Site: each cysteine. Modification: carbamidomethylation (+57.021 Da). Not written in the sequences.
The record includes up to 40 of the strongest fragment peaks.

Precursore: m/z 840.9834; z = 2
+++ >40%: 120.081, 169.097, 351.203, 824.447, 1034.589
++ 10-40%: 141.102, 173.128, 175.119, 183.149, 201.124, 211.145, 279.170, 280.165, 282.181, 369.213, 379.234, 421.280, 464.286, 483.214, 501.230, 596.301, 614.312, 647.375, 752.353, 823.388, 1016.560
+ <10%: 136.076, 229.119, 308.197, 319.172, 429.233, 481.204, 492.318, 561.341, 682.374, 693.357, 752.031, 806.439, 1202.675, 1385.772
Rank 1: LSLDGQPLPIPALSIF 90%
Modifications: none
Formula: C80H129N17O22
Precursor error: +1.4 ppm
Share of listed intensity explained: 70%
Backbone bonds with an ion: 7 of 15
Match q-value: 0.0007
Protein match: Glycogen debranching enzyme (SMACR_01428, A0A8S8ZXT7)
Position in protein: 140-155
Termini: one end was not made by the enzyme
Stretches of unproven order: L1-S2, L3-D4, G5-Q6, P7-L8, P9-I10, P11-A12, L13-S14, I15-F16
Identified fragments: 120.081: immonium F, 141.102: PA-CO internal, 169.097: PA internal, 173.128: a2, 183.149: PL-CO internal, 201.124: b2, 211.145: PL internal, 229.119: LD internal, 279.170: y2, 282.181: IPA internal, 308.197: PLP internal, 369.213: PALS internal, 379.234: PIPA internal, 421.280: PLPI internal, 429.233: b4, 492.318: PIPAL internal, 596.301: b6-H2O, 614.312: b6, 647.375: y6, 693.357: b7-H2O, 806.439: b8-H2O, 824.447: b8, 1034.589: b10, 1202.675: b12, 1385.772: b14-NH3

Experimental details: The sample was sourced from Sordaria macrospora. Recorded for this sample: material: mycelium; medium: biomalt maize medium (BMM), liquid; time: 3 days growth; extract: anti-TagRFP-T pulldown, in-gel tryptic digest. Proteins were proteolysed with trypsin. Acquired on Q Exactive HF. Fragment m/z values are singly charged equivalents where a charge could be assigned, and as recorded otherwise.